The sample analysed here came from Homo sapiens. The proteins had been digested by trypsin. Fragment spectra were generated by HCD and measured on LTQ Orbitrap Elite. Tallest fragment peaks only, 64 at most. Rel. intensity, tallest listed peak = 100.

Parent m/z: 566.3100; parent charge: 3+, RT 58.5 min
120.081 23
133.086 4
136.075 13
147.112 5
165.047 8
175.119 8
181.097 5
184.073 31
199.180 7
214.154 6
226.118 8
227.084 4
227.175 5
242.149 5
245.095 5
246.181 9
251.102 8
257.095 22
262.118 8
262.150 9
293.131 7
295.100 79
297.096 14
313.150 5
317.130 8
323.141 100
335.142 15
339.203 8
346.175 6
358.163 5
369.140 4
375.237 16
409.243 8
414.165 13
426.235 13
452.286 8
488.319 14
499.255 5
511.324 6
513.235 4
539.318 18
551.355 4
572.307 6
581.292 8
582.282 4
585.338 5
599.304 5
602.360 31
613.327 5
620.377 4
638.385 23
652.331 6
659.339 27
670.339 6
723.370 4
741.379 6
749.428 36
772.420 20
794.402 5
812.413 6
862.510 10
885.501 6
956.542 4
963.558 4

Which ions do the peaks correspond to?
136.075 -> Y immonium; 147.112 -> y1; 214.154 -> a2; 242.149 -> b2; 246.181 -> y2; 358.163 -> internal LED; 409.243 -> y3; 414.165 -> internal SYY; 513.235 -> internal SYYV; 572.307 -> y4; 581.292 -> b5-H2O; 599.304 -> b5; 652.331 -> b6-H2O; 659.339 -> y5; 670.339 -> b6; 723.370 -> b7-H2O; 741.379 -> b7; 772.420 -> y6; 794.402 -> b8-H2O; 812.413 -> b8; 885.501 -> y7; 956.542 -> y8

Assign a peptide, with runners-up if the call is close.
QILEDAAALISYYVK (99%)
Apparently also in the isolation window: SPQILVPTLFNLLSR [z=3] - 175.119 -> y1; 262.150 -> y2; 313.150 -> b3; 375.237 -> y3; 426.235 -> b4; 488.319 -> y4; 539.318 -> b5; 602.360 -> y5; 638.385 -> b6; 749.428 -> y6; 862.510 -> y7; 963.558 -> y8